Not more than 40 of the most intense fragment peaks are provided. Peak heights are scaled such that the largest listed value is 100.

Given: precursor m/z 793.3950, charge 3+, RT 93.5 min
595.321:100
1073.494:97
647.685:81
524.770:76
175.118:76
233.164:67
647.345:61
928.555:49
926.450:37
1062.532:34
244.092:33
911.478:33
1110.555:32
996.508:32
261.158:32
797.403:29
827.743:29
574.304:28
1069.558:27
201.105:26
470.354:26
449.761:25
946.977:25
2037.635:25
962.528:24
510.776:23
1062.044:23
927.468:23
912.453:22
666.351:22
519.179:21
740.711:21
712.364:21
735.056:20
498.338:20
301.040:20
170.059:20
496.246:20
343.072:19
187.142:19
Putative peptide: SAPMVANRLEHVFEMAVFSSR (near certain)
PTMs: none | Monoisotopic mass: 2377.1671 Da | Precursor error: -1.7 ppm | Backbone bonds with an ion: 12 of 20 | Source protein: UPF0114 protein NITMOv2_0509 (NITMOv2_0509, A0A0K2G7P5) | Protein positions: 16-36 | Organism: Nitrospira moscoviensis | Observed mass: 2377.163 Da | Residues the ladder does not order: S1-A2, A6-E10, H11-V12, F18-S20
Peak assignments: 175.12 = y1; 496.25 = y4; 595.32 = y5; 666.35 = y6; 740.71 = y19+++; 797.40 = y7; 926.45 = y8; 946.98 = y16++; 996.51 = y17++; 1062.04 = y18++; 1069.56 = b10; 1073.49 = y9; 1110.56 = y19++

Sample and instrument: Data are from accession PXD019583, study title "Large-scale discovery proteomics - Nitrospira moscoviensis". This sample is of Nitrospira moscoviensis origin. Conditions of this sample: run type: fraction series; strain: M-1; genome: NZ_CP011801.1; material: cells; medium: NOB mineral salts medium with nitrite; setting: membrane bioreactor, steady state; extract: soluble protein fraction, high pH reversed-phase fractionated; fraction: high pH fraction 8. Protease used: trypsin. The peptides were measured on Q Exactive.